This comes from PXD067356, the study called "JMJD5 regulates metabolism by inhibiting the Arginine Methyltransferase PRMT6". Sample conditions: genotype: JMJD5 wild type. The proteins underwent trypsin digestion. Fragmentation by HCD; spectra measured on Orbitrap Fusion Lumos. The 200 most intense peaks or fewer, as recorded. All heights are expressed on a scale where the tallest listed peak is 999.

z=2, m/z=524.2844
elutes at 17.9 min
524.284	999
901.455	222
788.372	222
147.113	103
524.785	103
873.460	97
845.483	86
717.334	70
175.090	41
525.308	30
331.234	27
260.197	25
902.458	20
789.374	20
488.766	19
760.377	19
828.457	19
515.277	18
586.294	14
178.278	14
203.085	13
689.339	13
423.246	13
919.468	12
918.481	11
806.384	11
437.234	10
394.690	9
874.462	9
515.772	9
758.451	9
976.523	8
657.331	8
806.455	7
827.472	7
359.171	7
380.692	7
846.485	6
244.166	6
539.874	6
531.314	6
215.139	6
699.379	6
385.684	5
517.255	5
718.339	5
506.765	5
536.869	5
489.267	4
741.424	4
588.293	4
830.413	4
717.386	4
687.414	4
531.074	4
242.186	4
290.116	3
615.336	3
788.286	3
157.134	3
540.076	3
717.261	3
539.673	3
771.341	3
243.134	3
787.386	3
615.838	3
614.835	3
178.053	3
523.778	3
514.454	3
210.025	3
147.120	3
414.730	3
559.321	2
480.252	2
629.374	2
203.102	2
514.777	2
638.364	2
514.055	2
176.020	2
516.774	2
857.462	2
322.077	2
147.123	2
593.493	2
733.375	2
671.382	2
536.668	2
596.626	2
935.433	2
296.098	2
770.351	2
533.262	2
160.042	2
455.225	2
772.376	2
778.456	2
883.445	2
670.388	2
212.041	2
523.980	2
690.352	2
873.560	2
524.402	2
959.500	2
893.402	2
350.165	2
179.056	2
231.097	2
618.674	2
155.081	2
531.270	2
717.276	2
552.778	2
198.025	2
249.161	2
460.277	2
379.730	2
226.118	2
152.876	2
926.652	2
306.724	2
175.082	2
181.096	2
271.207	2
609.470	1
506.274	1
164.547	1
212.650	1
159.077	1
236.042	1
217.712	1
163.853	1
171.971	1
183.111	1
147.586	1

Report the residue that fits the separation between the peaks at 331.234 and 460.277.
The gap equals 129.043 and corresponds to glutamate (E), which has a residue mass of 129.043.

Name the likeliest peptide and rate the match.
{"AMSARAEAIK": "confident"}

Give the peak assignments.
524.284 parent++, 901.455 b9, 788.372 b8, 147.113 y1, 524.785 parent++ iso1, 873.460 a9, 845.483 y8, 717.334 b7, 175.090 a2, 331.234 y3, 260.197 y2, 902.458 b9 iso1, 789.374 b8 iso1, 488.766 y9++, 760.377 a8, 828.457 y8-NH3, 515.277 parent-H2O++, 203.085 b2, 689.339 a7, 423.246 y8++, 394.690 b8++, 874.462 a9 iso1, 515.772 parent-NH3++, 758.451 y7, 976.523 y9, 827.472 y8-H2O, 359.171 b7++, 846.485 y8 iso1, 531.314 y5, 385.684 b8-H2O++, 517.255 b5, 718.339 b7 iso1, 489.267 y9++ iso1, 741.424 y7-NH3, 588.293 b6, 687.414 y6, 242.186 y2-H2O, 290.116 b3, 771.341 b8-NH3, 414.730 y8-NH3++, 480.252 y9-NH3++, 883.445 b9-H2O, 670.388 y6-NH3, 959.500 y9-NH3, 350.165 b7-H2O++, 460.277 y4, 379.730 y7++, 159.077 int. SA

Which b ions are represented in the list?
b2, b3, b5, b6, b7, b8 and b9.

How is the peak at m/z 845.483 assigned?
m/z 845.483 is identified as y8, representing the last 8 residues (SARAEAIK), charge 1+.

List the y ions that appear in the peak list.
y1, y2, y3, y4, y5, y6, y7, y8 and y9.

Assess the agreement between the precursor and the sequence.
0.0 ppm, based on a calculated m/z of 524.2844.